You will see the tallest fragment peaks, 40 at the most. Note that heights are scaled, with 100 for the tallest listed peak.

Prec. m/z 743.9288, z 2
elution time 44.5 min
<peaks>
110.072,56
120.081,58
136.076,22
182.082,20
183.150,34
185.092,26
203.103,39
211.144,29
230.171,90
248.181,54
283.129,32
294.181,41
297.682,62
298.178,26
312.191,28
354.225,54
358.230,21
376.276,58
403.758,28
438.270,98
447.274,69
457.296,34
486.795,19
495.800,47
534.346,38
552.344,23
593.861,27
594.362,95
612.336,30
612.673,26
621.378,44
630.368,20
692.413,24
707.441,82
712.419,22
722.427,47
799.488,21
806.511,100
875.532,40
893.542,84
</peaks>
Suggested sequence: [+229.1629]-QVHLVSPLTTY - 99%
Modifications: a TMT 6/10/11-plex tag on the N-terminus
Molecular formula: C66[13C]4H112N15[15N]O19
Theoretical neutral mass: 1485.8394 Da
Matched intensity: 68%
Cleavages seen: 10 of 10
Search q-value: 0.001
Species: Rattus norvegicus
Precursor neutral mass: 1485.843 Da
Termini: one end was not made by the enzyme
Stretches of unproven order: none
Peaks accounted for:
110.07  imm. H
136.08  imm. Y
182.08  y1
183.15  int(PL-CO)
185.09  int(SP)
203.10  int(TT)
211.14  int(PL)
230.17  cleaved tag
283.13  y2
294.18  int(PLT-H2O)
298.18  int(SPL)
312.19  int(PLT)
358.23  b1
403.76  b5++
438.27  b6-H2O++
447.27  b6++
457.30  b2
486.80  b7-H2O++
495.80  b7++
552.34  b8++
593.86  b9-H2O++
594.36  b3
707.44  b4
806.51  b5
875.53  b6-H2O
893.54  b6

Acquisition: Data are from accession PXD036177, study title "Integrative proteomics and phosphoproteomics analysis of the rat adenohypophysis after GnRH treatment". Origin (species): Rattus norvegicus. Sample details: material: adenohypophysis; multiplexed conditions: negative control and GnRH (gonadorelin) treated. The sample was digested using trypsin. Mass spectrometer Q Exactive HF, fragmentation HCD.